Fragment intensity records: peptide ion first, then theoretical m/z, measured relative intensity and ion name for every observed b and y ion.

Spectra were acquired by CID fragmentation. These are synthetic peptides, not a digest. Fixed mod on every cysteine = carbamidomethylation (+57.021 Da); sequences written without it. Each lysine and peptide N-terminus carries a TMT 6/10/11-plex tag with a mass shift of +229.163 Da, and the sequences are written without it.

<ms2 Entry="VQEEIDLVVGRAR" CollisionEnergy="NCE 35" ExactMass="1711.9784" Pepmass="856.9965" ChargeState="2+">
<mzs>329.239 402.257 457.297 459.279 558.347 586.340 657.415 692.881 715.382 734.422 769.941 770.500 828.466 885.526 943.493 998.611 1056.578 1127.653 1155.646 1254.714 1256.696 1384.754 1467.837 1538.874</mzs>
<intensities>5 1 4 2 5 12 3 2 16 8 8 77 11 3 100 6 6 6 7 4 2 2 2 5</intensities>
<label>"b1" "y3" "b2" "y4" "y5" "b3" "y6" "y12 2+" "b4" "b11 2+" "b12 2+" "y7" "b5" "y8" "b6" "y9" "b7" "y10" "b8" "b9" "y11" "y12" "b11" "b12"</label>
</ms2>

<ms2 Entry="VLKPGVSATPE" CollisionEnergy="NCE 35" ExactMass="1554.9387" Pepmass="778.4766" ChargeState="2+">
<mzs>245.113 329.239 346.161 442.323 477.331 526.865 570.381 603.298 605.900 656.424 660.320 704.950 757.373 799.581 1052.723 1114.631 1210.792 1227.715 1311.840</mzs>
<intensities>3 2 1 2 1 8 9 7 25 100 1 5 9 12 2 1 3 2 7</intensities>
<label>"y2" "b1" "y3" "b2" "b5 2+" "b6 2+" "b7 2+" "y6" "b8 2+" "b9 2+" "y7" "b10 2+" "y8" "b3" "b6" "y9" "b8" "y10" "b9"</label>
</ms2>

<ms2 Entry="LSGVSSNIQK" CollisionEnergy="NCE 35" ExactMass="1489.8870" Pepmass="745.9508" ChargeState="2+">
<mzs>343.254 376.276 430.286 487.308 504.334 586.376 617.418 673.408 731.461 760.440 818.493 874.483 905.525 987.567 1004.594 1061.615 1115.626 1148.647</mzs>
<intensities>36 43 24 51 43 54 21 27 36 8 33 41 92 41 20 41 40 100</intensities>
<label>"b1" "y1" "b2" "b3" "y2" "b4" "y3" "b5" "y4" "b6" "y5" "b7" "y6" "b8" "y7" "y8" "b9" "y9"</label>
</ms2>

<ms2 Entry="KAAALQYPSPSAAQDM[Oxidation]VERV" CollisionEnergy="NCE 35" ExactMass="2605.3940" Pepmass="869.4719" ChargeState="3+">
<mzs>274.187 294.218 329.736 365.255 400.773 403.230 457.315 502.298 521.345 587.428 602.876 609.793 649.334 651.403 653.309 658.465 694.919 701.835 729.502 764.361 783.367 786.961 800.539 822.480 857.998 892.419 913.624 922.028 963.456 979.541 1034.494 1041.682 1053.059 1102.593 1121.526 1167.114 1204.745 1218.578 1305.610 1388.830 1402.663 1565.726</mzs>
<intensities>2 2 3 11 17 2 18 2 82 3 100 16 8 3 2 2 27 18 4 6 19 6 8 6 2 5 14 3 8 12 5 27 2 2 3 4 40 20 7 5 49 6</intensities>
<label>"y2" "b1 2+" "b2 2+" "b3 2+" "b4 2+" "y3" "b5 2+" "y4" "b6 2+" "b1" "b7 2+" "y11 2+" "y5" "b8 2+" "y12 2+" "b2" "b9 2+" "y13 2+" "b3" "y6" "y14 2+" "b11 2+" "b4" "b12 2+" "b13 2+" "y7" "b5" "b14 2+" "y8" "b15 2+" "y9" "b6" "b16 2+" "b17 2+" "y10" "b18 2+" "b7" "y11" "y12" "b9" "y13" "y14"</label>
</ms2>

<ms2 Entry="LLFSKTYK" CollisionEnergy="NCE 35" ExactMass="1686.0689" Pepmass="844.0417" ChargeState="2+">
<mzs>343.254 376.276 456.338 499.326 524.352 539.339 542.842 574.876 603.407 616.376 640.387 656.407 672.918 690.439 997.645 1047.697 1084.677 1148.744 1231.745 1311.808 1344.829</mzs>
<intensities>58 42 61 5 9 34 15 15 48 35 60 28 91 22 34 39 89 27 100 29 81</intensities>
<label>"b1" "y1" "b2" "y4 2+" "b5 2+" "y2" "y5 2+" "b6 2+" "b3" "y6 2+" "y3" "b7 2+" "y7 2+" "b4" "y4" "b5" "y5" "b6" "y6" "b7" "y7"</label>
</ms2>

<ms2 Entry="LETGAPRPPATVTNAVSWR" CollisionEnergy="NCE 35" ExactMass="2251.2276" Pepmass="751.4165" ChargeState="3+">
<mzs>274.153 343.254 361.198 448.230 466.751 472.297 477.782 517.275 526.309 547.299 552.793 573.345 574.835 601.320 610.353 618.336 630.366 649.846 660.877 701.403 710.411 727.897 732.379 760.935 776.423 798.456 811.942 817.957 833.426 840.452 853.475 890.976 903.010 932.495 946.526 954.557 955.498 1033.542 1039.565 1051.610 1104.580 1148.662 1201.632 1298.685 1454.786</mzs>
<intensities>8 26 4 12 3 33 79 4 8 11 1 15 7 12 7 18 39 65 24 97 31 21 42 6 19 3 8 40 28 32 62 83 39 25 62 24 100 15 47 3 6 1 12 90 1</intensities>
<label>"y4 2+" "b1" "y2" "y3" "y8 2+" "b2" "b7 2+" "y9 2+" "b8 2+" "y4" "y10 2+" "b3" "b9 2+" "y11 2+" "b10 2+" "y5" "b4" "y12 2+" "b11 2+" "b5" "b12 2+" "y13 2+" "y6" "b13 2+" "y14 2+" "b6" "y15 2+" "b14 2+" "y7" "y16 2+" "b15 2+" "y17 2+" "b16 2+" "y8" "b17 2+" "b7" "y18 2+" "y9" "b18 2+" "b8" "y10" "b9" "y11" "y12" "y13"</label>
</ms2>

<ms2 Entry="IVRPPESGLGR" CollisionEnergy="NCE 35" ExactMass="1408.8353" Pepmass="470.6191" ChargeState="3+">
<mzs>175.119 232.140 299.716 343.254 345.224 348.242 358.190 396.768 402.246 406.717 442.323 484.767 489.278 504.806 533.316 534.301 589.858 598.424 618.321 715.373 812.426 1065.625</mzs>
<intensities>15 3 33 23 5 2 12 3 17 41 18 5 61 6 24 26 53 12 100 18 30 2</intensities>
<label>"y1" "y2" "b3 2+" "b1" "y3" "b4 2+" "y7 2+" "b5 2+" "y4" "y8 2+" "b2" "y9 2+" "y5" "b7 2+" "b8 2+" "y10 2+" "b9 2+" "b3" "y6" "y7" "y8" "b8"</label>
</ms2>

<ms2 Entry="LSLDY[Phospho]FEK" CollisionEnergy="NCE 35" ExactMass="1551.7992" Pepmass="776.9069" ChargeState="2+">
<mzs>343.254 376.276 430.286 505.318 543.370 562.267 605.783 652.387 658.397 895.416 901.427 1010.443 1048.495 1123.527 1177.538 1210.559</mzs>
<intensities>30 46 22 10 14 2 1 12 100 76 6 25 7 19 26 41</intensities>
<label>"b1" "y1" "b2" "y2" "b3" "y6 2+" "y7 2+" "y3" "b4" "y4" "b5" "y5" "b6" "y6" "b7" "y7"</label>
</ms2>

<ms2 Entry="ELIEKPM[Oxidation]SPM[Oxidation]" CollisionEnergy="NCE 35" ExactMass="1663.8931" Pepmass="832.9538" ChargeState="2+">
<mzs>263.106 350.138 359.213 472.297 536.344 585.381 594.226 653.851 658.388 701.904 714.424 750.431 951.484 1071.681 1080.527 1193.611 1306.695 1402.802</mzs>
<intensities>7 7 17 20 13 33 30 3 20 100 40 23 17 70 20 10 10 10</intensities>
<label>"y2" "y3" "b1" "b2" "b5 2+" "b3" "y5" "y9 2+" "b7 2+" "b8 2+" "b4" "b9 2+" "y6" "b5" "y7" "y8" "y9" "b8"</label>
</ms2>

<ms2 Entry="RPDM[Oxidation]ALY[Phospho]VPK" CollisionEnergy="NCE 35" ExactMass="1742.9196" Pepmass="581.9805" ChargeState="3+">
<mzs>237.168 299.679 373.197 376.276 386.271 408.715 465.257 473.328 500.278 572.397 573.795 586.772 598.351 636.306 679.835 745.386 815.427 816.424 928.511 929.508 999.548 1146.583 1271.606</mzs>
<intensities>3 51 11 26 11 30 25 100 2 15 6 34 8 56 6 4 17 8 22 11 4 7 2</intensities>
<label>"y2 2+" "b3 2+" "b4 2+" "y1" "b1" "b5 2+" "b6 2+" "y2" "y6 2+" "y3" "y7 2+" "b7 2+" "b3" "b8 2+" "y9 2+" "b4" "y4" "b5" "y5" "b6" "y6" "y7" "b8"</label>
</ms2>

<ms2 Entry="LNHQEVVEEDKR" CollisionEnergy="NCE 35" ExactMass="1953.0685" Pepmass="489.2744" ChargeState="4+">
<mzs>175.119 266.692 297.682 324.206 343.254 361.711 388.727 426.232 453.248 454.247 457.297 475.766 499.933 502.782 525.301 532.377 552.317 589.822 594.356 616.838 654.343 680.867 711.857 722.415 950.526</mzs>
<intensities>2 100 8 4 1 22 11 18 11 6 10 9 3 8 4 3 13 9 20 24 4 14 41 1 2</intensities>
<label>"y1" "y2 2+" "b3 2+" "y3 2+" "b1" "b4 2+" "y4 2+" "b5 2+" "y5 2+" "y9 3+" "b2" "b6 2+" "y10 3+" "y6 2+" "b7 2+" "y2" "y7 2+" "b8 2+" "b3" "y8 2+" "b9 2+" "y9 2+" "b10 2+" "b4" "b6"</label>
</ms2>

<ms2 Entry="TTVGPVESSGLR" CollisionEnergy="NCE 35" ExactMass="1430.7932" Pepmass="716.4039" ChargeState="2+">
<mzs>288.203 331.218 345.224 432.257 500.775 519.289 531.334 588.355 648.331 685.408 747.400 784.477 844.452 901.474 913.519 1000.542 1087.583 1101.590 1144.605 1257.689</mzs>
<intensities>1 21 2 34 13 59 40 34 6 13 2 22 36 100 58 45 6 47 13 17</intensities>
<label>"y2" "b1" "y3" "y4" "y10 2+" "y5" "b3" "b4" "y6" "b5" "y7" "b6" "y8" "y9" "b7" "y10" "b9" "y11" "b10" "b11"</label>
</ms2>